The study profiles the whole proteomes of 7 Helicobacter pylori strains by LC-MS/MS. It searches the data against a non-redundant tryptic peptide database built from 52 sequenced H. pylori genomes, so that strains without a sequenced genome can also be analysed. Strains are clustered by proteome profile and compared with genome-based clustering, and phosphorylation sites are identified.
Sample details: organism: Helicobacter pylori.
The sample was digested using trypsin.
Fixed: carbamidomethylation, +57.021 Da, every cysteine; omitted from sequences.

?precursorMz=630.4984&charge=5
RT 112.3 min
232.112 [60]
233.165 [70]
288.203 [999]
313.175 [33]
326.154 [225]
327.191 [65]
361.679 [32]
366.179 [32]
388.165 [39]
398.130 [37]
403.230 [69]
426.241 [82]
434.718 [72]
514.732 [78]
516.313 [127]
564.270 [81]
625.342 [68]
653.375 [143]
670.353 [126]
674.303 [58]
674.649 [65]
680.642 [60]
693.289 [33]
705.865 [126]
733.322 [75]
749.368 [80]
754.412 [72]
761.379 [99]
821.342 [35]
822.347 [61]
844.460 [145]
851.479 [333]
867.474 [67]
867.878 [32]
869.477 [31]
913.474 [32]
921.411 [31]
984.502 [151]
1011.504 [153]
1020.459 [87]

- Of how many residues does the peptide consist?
  Peptide length = 25 residues.

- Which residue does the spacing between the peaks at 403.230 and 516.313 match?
  A difference of 113.083 is observed; it matches leucine or isoleucine (L/I), residue mass 113.084.

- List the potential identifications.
  KRNPENECVNCLHCVQVCPTHIDIR [almost certain, 99%]

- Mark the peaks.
  y2 = 288.20, b5++ = 313.18, y5++ = 327.19, b6-NH3++ = 361.68, int(HID) = 366.18, int(NCL) = 388.17, y3 = 403.23, y7++ = 426.24, b7++ = 434.72, b8++ = 514.73, y4 = 516.31, b9++ = 564.27, b5 = 625.34, y5 = 653.38, y16+++ = 674.65, y12++ = 749.37, y7 = 851.48, y8 = 1011.50

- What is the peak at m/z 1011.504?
  The peak at m/z 1011.504 is y8: the last 8 residues (CPTHIDIR), charge 1+.

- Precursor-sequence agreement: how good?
  A theoretical m/z of 630.4989 puts the error at -0.9 ppm.